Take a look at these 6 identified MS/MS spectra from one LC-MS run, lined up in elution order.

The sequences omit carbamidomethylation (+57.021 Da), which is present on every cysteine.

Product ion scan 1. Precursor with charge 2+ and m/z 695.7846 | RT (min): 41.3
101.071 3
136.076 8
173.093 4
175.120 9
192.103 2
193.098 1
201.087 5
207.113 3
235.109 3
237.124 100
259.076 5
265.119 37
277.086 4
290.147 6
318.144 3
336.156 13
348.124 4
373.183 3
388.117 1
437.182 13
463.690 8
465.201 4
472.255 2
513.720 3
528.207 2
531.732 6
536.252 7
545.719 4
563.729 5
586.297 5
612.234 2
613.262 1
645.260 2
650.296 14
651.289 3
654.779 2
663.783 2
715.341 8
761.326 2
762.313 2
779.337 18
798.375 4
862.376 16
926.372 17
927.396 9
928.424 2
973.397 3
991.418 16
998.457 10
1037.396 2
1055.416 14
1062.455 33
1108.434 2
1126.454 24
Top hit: TYAEM[Oxidation]ENVM[Oxidation]DR
How sure: near certain
Mass error: +0.4 ppm | Bonds covered: 10 of 10 | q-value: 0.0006 | Observed mass: 1389.555 Da | Order taken from the database: none
Ions assigned: 175.120 is y_1; 290.147 is y_2; 437.182 is y_3; 536.252 is y_4; 650.296 is y_5; 779.337 is y_6; 926.372 is y_7; 463.690 is y_7^2; 1055.416 is y_8; 528.207 is y_8^2; 1126.454 is y_9; 563.729 is y_9^2; 645.260 is y_10^2; 265.119 is b_2; 336.156 is b_3; 465.201 is b_4; 612.234 is b_5; 373.183 is y_3-CH4SO; 472.255 is y_4-CH4SO; 586.297 is y_5-CH4SO; 715.341 is y_6-CH4SO; 761.326 is y_6-H2O; 762.313 is y_6-NH3; 862.376 is y_7-CH4SO; 991.418 is y_8-CH4SO; 1037.396 is y_8-H2O; 1062.455 is y_9-CH4SO; 1108.434 is y_9-H2O; 531.732 is y_9-CH4SO^2; 613.262 is y_10-CH4SO^2; 318.144 is b_3-H2O; 237.124 is a_2; 663.783 is prec-CH4SO^2; 173.093 is int(AE-CO); 201.087 is int(AE); 207.113 is int(YA-CO); 235.109 is int(YA); 259.076 is int(EM[Oxidation]-H2O); 277.086 is int(EM[Oxidation]); 348.124 is int(AEM[Oxidation]); 136.076 is Y immonium

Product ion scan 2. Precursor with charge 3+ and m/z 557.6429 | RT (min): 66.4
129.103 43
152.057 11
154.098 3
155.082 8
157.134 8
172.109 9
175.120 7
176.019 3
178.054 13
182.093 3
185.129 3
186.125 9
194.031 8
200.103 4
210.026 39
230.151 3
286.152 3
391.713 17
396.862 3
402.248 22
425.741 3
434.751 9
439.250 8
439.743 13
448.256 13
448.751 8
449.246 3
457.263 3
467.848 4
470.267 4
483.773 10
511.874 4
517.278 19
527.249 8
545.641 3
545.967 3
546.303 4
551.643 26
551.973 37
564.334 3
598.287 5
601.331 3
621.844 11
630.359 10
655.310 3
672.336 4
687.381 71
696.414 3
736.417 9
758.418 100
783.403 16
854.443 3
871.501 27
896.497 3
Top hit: QATKDAGKIAGLDVQR
How sure: near certain
Mass error: -2.5 ppm | Bonds covered: 11 of 15 | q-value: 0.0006 | Observed mass: 1669.907 Da | Order taken from the database: Q1-A2, T3-K4, A6-G7, V14-Q15
Ions assigned: 175.120 is y_1; 402.248 is y_3; 517.278 is y_4; 630.359 is y_5; 687.381 is y_6; 758.418 is y_7; 871.501 is y_8; 564.334 is y_11^2; 621.844 is y_12^2; 736.417 is y_14^2; 200.103 is b_2; 672.336 is b_7; 457.263 is b_9^2; 286.152 is y_2-NH3; 182.093 is b_2-H2O; 527.249 is b_5-NH3; 598.287 is b_6-NH3; 655.310 is b_7-NH3; 783.403 is b_8-NH3; 391.713 is b_8-H2O^2; 896.497 is b_9-NH3; 448.256 is b_9-H2O^2; 448.751 is b_9-NH3^2; 483.773 is b_10-H2O^2; 172.109 is a_2; 551.643 is prec-H2O^3; 551.973 is prec-NH3^3; 157.134 is int(IA-CO); 185.129 is int(IA); 186.125 is int(GK); 230.151 is int(TK)

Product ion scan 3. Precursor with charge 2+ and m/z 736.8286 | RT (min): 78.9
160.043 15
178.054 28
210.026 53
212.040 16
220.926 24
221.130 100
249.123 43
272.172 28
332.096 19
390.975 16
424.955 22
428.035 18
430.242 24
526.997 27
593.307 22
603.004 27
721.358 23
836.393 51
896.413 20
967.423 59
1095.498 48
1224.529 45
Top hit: TFEQMDQYGTPR
How sure: near certain
Mass error: +1.7 ppm | Bonds covered: 8 of 11 | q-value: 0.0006 | Observed mass: 1471.643 Da | Order taken from the database: T1-F2, G9-T10, P11-R12
Ions assigned: 272.172 is y_2; 430.242 is y_4; 593.307 is y_5; 721.358 is y_6; 836.393 is y_7; 967.423 is y_8; 1095.498 is y_9; 1224.529 is y_10; 249.123 is b_2; 221.130 is a_2

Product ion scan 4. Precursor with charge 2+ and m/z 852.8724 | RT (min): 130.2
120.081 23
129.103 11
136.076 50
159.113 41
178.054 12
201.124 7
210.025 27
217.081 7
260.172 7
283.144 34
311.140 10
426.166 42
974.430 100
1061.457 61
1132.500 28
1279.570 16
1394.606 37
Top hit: YFDFASPWEQRSDG
How sure: very likely
Mass error: +5.1 ppm | Bonds covered: 5 of 13 | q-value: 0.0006 | Observed mass: 1703.730 Da | Order taken from the database: Y1-F2, P7-G14
Ions assigned: 974.430 is y_8; 1061.457 is y_9; 1132.500 is y_10; 1279.570 is y_11; 1394.606 is y_12; 311.140 is b_2; 426.166 is b_3; 283.144 is a_2; 120.081 is F immonium; 136.076 is Y immonium

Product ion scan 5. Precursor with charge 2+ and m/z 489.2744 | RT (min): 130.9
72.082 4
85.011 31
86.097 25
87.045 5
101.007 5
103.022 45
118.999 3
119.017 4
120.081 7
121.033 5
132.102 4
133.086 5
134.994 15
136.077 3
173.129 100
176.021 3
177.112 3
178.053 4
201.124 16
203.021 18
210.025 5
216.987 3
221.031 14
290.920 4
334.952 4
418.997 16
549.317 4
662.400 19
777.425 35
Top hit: SLDIRNFI
How sure: near certain
Mass error: +0.1 ppm | Bonds covered: 4 of 7 | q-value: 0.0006 | Observed mass: 976.534 Da | Order taken from the database: S1-L2, R5-F7
Ions assigned: 132.102 is y_1; 549.317 is y_4; 662.400 is y_5; 777.425 is y_6; 201.124 is b_2; 173.129 is a_2; 86.097 is L/I immonium; 120.081 is F immonium

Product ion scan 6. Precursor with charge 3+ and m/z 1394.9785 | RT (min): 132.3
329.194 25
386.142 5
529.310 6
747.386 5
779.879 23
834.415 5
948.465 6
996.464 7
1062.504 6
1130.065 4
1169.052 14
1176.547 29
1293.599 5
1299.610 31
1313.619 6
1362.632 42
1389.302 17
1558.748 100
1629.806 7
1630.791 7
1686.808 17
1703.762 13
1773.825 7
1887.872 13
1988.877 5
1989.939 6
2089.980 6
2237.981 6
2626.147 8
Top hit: [Acetyl]-MDPYKYRPASSYNSPFFTTNSGAPVWNNNSSMTVGPR
How sure: very likely
Lower-ranked matches: MDPYK[Acetyl]YRPASSYNSPFFTTNSGAPVWNNNSSMTVGPR, long shot
Mass error: +3.3 ppm | Bonds covered: 15 of 36 | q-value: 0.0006 | Observed mass: 4181.914 Da | Order taken from the database: M1-P3, Y4-R7, P8-F17, G22-A23, P24-V25, S31-M32, T33-V34, G35-R37
Ions assigned for the first candidate: 329.194 is y_3; 529.310 is y_5; 747.386 is y_7; 834.415 is y_8; 948.465 is y_9; 1062.504 is y_10; 1176.547 is y_11; 1362.632 is y_12; 1558.748 is y_14; 779.879 is y_14^2; 1686.808 is y_16; 1773.825 is y_17; 1887.872 is y_18; 2089.980 is y_20; 386.142 is b_3; 996.464 is b_7; 1389.302 is prec-NH3^3

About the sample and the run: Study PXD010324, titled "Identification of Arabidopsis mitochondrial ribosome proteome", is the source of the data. Species: Arabidopsis thaliana. The study defines the protein composition of the Arabidopsis mitochondrial ribosome. Mitoribosomes were immunopurified from flower mitochondria of an rPPR1-HA line under different KCl concentrations, in triplicate. Monosomes from wild-type cell-culture mitochondria were also separated on sucrose gradients. Proteolytic enzyme: trypsin. Instrument for these spectra: Q Exactive.